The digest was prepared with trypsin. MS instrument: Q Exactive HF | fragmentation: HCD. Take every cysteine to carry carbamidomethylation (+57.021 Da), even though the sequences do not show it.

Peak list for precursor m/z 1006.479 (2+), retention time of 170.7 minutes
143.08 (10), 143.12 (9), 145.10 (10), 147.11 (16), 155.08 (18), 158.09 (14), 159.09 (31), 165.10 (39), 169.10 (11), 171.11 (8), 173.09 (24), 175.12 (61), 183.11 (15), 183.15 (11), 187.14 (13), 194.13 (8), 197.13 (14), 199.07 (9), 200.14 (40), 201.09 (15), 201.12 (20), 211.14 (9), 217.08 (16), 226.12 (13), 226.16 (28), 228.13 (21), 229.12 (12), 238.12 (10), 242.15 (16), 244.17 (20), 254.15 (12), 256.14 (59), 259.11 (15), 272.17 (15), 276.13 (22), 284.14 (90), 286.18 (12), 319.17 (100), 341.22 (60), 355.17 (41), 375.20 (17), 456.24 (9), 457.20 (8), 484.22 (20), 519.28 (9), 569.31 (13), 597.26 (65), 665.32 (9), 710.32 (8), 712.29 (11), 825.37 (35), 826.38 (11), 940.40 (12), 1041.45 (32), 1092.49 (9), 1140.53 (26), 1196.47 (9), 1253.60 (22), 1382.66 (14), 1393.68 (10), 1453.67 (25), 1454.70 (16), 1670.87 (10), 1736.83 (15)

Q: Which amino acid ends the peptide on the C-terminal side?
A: R, that is, arginine.

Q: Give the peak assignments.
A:
mz,ion
158.09,y1-NH3
159.09,immonium W
175.12,y1
259.11,b2-NH3
276.13,b2
319.17,y3
355.17,b3-H2O
484.22,int(PWAE)
597.26,y5
712.29,y6
825.37,y7
940.40,y8
1041.45,y9
1140.53,y10
1253.60,y11
1382.66,y12
1453.67,y13
1736.83,y15

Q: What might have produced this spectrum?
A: FQPWAELVTDIDYDGSR
Est. probability: 0.99

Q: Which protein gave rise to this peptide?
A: Dynein alpha chain, flagellar outer arm (ODA11, Q39610), residues 2320 to 2336 (shared; other genes: 1).

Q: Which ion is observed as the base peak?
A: What appears at m/z 319.17 is y3, namely the last 3 residues (GSR), charge 1+.